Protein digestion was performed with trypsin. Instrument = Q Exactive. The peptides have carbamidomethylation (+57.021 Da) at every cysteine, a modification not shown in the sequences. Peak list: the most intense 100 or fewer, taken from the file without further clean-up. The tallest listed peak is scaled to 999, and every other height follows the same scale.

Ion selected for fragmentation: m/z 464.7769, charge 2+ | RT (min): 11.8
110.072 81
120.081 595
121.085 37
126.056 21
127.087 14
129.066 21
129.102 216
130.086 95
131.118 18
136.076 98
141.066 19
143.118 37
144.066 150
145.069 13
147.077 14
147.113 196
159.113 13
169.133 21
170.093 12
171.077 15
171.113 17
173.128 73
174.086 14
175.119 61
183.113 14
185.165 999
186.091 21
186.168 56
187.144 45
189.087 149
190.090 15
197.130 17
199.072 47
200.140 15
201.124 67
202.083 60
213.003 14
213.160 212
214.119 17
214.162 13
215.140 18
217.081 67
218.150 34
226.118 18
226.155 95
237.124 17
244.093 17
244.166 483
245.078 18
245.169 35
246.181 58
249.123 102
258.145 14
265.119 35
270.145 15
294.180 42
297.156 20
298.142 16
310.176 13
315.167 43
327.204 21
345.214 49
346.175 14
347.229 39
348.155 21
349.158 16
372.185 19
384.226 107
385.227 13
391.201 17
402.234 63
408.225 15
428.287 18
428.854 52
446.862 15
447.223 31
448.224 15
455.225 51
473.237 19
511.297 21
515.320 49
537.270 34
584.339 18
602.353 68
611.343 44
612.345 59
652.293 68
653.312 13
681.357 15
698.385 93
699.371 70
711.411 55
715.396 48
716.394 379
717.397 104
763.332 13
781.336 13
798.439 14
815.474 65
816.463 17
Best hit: LVNSIGTPK
ID confidence: secure
Alternatives: none found
PTMs: none | Monoisotopic mass: 927.5389 Da | Precursor error: +0.3 ppm | Bonds covered: 7 of 8
Fragment annotation:
185.17  a2
244.17  y2
716.39  y7
129.10  y1-H2O
213.16  b2
147.11  y1
384.23  y4-H2O
717.40  y7 isotope
130.09  y1-NH3
226.16  y2-H2O
698.39  y7-H2O
173.13  int SI-CO
699.37  y7-NH3
602.35  y6
201.12  int SI
402.23  y4
202.08  int NS
186.17  a2 isotope
345.21  y3
515.32  y5
315.17  int NSI
143.12  int IG-CO
245.17  y2 isotope
327.20  b3
297.16  int NSI-H2O
372.19  int NSIG
584.34  b6
171.11  int IG
214.12  int VN
183.11  int SI-H2O
174.09  int NS-CO
258.15  int SIG
798.44  y8-NH3
310.18  b3-NH3
214.16  b2 isotope
385.23  y4-H2O isotope